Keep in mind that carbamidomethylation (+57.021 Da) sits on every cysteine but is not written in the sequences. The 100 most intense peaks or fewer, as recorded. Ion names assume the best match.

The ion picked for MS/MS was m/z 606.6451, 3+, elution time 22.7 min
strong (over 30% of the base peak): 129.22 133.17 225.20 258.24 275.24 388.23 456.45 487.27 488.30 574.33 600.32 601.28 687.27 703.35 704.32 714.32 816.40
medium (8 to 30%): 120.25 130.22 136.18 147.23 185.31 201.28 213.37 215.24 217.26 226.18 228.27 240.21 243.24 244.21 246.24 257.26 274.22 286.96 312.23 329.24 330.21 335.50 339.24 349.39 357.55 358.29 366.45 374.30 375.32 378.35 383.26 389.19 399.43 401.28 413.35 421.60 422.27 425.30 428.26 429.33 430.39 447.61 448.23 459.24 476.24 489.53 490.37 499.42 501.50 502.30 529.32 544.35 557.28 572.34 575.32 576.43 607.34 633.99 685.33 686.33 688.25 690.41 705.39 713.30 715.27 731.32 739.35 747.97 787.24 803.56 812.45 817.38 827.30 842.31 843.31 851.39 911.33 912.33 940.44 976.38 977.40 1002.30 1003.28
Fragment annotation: 136.18 = imm. Y, 147.23 = y1, 225.20 = b2, 275.24 = y2, 374.30 = y3, 375.32 = y3 13C, 388.23 = b3, 389.19 = b3 13C, 487.27 = y4 or b4, 574.33 = y5, 575.32 = y5 13C, 600.32 = b5, 601.28 = b5 13C, 703.35 = y6, 704.32 = y6 13C, 714.32 = b6, 715.27 = b6 13C, 816.40 = y7, 817.38 = y7 13C, 842.31 = b7, 843.31 = b7 13C, 976.38 = y8, 977.40 = y8 13C, 1002.30 = b8, 1003.28 = b8 13C
Interpretation: SHYVLNQCIESLVQK
Confidence: 99%
Could also be: none close
Modifications: only the fixed ones
Theoretical neutral mass: 1816.9142 Da
Bonds covered: 11 of 14
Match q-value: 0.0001
Protein match: Integrator complex subunit 6 (IntS6, Q9W485)
Residues: 214-228
Measured neutral mass: 1816.913 Da
Order not fixed by the main ion series: S1-H2, V4-L5, S11-L12

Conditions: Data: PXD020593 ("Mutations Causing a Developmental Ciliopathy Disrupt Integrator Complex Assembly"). Species listed for the study: Drosophila melanogaster and Homo sapiens. Sample details: strain: S2. Protein cleavage by trypsin. The peptides were measured on Orbitrap Fusion. The fragment scans are low resolution (about ±0.5 m/z).